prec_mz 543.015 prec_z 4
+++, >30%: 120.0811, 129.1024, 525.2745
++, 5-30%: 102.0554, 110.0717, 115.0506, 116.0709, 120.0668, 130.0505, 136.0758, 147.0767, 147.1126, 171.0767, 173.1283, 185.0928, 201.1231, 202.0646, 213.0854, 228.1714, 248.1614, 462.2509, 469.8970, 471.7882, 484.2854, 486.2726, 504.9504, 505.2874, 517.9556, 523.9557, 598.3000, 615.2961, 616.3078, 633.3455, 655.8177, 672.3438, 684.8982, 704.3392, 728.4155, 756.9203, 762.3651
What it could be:
* KVEEEFPDLSKHNNHM[Oxidation]AK	0.90
Mods: oxidation on M16 | Molecular formula: C93H145N27O31S | Theoretical neutral mass: 2168.0321 Da | Backbone bonds with an ion: 6 of 17 | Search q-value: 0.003 | Source protein: creatine kinase (C7ASM1) | Protein positions: 15-32 | Measured neutral mass: 2168.031 Da | Order not shown by the fragments: K1-V2, L9-A17
Peak labels:
immonium E	102.0554
immonium H	110.0717
immonium F	120.0811
y1-H2O	129.1024
y1	147.1126
y2-NH3	201.1231
b2	228.1714
y12(3+)	469.8970
y10(2+)	598.3000
b5	615.2961
y11(2+)	655.8177
y12-CH4SO(2+)	672.3438
y12(2+)	704.3392
b6	762.3651

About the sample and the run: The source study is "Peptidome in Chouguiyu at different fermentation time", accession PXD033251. organism=Siniperca chuatsi. The study profiles the peptidome of Chouguiyu, a traditional fermented mandarin fish, after 0, 4 and 8 days of fermentation, with three samples per time point. It aims to identify ACE inhibitory peptides, their precursor proteins, and the microbes whose proteases may form them. Sample details: material: fermented fish (Chouguiyu); treatment: spontaneous fermentation; time: 8 days fermentation; extract: peptide extract (0.01 M HCl, ethanol deproteinised). These are peptides measured without any protease digest. The fragmentation method was HCD, and the measurements were made on Q Exactive HF.